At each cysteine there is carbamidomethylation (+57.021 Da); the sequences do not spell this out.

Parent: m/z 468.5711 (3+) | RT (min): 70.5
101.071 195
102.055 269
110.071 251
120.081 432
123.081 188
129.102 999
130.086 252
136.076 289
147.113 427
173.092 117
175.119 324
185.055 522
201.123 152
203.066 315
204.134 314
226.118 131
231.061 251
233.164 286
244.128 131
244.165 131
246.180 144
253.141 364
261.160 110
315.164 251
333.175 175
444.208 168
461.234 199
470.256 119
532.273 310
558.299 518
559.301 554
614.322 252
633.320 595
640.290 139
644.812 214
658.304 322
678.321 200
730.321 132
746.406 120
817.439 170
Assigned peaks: y(1) = 147.113; y(2) = 204.134; y(3) = 333.175; y(4) = 461.234; y(5) = 532.273; y(6) = 633.320; y(7) = 746.406; y(8) = 817.439; b(2) = 231.061; b(6) = 658.304; y(1)-18 = 129.102; y(1)-17 = 130.086; y(3)-18 = 315.164; y(4)-17 = 444.208; b(6)-18 = 640.290; a(2) = 203.066; Imm-Q = 101.071; Imm-E = 102.055
Likeliest peptide: DDLDKAITAQEGK
Reliability: confident, 99%
Modified residues: none; Formula: C58H98N16O24; Error: -1.8 ppm; Share of listed intensity explained: 50%; Backbone bonds with an ion: 9 of 12; Protein: Spectrin alpha chain, erythrocytic 1 (SPTA1, P02549); Residues: 1437-1449; Measured neutral mass: 1402.691 Da; Order not fixed by the main ion series: L3-K5

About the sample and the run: Sample from Homo sapiens. Conditions of this sample: strain: primary erythroid progenitor (CFU-E) cells; material: whole cell lysate; clinical group: healthy donor; treatment: unstimulated, growth factor deprived; method: label-free LC-MS/MS, Q Exactive. Digestion protease: trypsin. Fragmented using HCD.